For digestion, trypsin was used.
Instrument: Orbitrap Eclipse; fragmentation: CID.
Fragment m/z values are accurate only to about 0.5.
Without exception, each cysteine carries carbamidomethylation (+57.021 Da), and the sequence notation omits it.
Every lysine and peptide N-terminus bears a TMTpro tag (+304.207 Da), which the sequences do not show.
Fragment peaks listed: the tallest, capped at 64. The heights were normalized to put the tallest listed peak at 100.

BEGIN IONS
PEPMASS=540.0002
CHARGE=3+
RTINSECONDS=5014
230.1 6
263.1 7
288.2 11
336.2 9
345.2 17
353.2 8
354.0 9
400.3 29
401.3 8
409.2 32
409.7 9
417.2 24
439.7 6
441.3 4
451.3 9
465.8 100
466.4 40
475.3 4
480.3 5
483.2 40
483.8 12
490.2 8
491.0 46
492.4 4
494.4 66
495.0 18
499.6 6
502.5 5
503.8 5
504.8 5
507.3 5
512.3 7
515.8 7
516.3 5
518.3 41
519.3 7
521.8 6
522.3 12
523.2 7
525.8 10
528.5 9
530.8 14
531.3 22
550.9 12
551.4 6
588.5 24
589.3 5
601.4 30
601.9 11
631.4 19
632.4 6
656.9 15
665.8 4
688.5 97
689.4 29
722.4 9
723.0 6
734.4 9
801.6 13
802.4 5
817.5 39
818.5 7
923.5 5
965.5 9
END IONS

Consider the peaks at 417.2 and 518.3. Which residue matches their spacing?
For a gap of 101.1, the match is threonine (T), with residue mass 101.0.

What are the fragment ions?
288.2 = y2 | 417.2 = y3 | 518.3 = y4 | 631.4 = y5 | 688.5 = y6 | 801.6 = y7 | 515.8 = y9^2 | 588.5 = b3 | 817.5 = b5 | 409.2 = b5^2 | 494.4 = b7^2 | 550.9 = b8^2 | 601.9 = b9^2 | 722.4 = b11^2 | 400.3 = y3-NH3 | 656.9 = b10-H2O^2 | 519.3 = y4+i | 589.3 = b3+i | 632.4 = y5+i | 802.4 = y7+i | 818.5 = b5+i

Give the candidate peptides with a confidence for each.
IAVTQLGITEIR
ID confidence: near certain

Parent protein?
GTP 3',8-cyclase (moaA, A0A291Q5G7), residues 54 to 65.

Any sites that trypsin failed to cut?
None.

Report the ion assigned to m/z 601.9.
The peak at m/z 601.9 is the ion b9^2, which here means the first 9 residues (IAVTQLGIT), charge 2+.

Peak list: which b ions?
b3, b5, b7, b8, b9 and b11.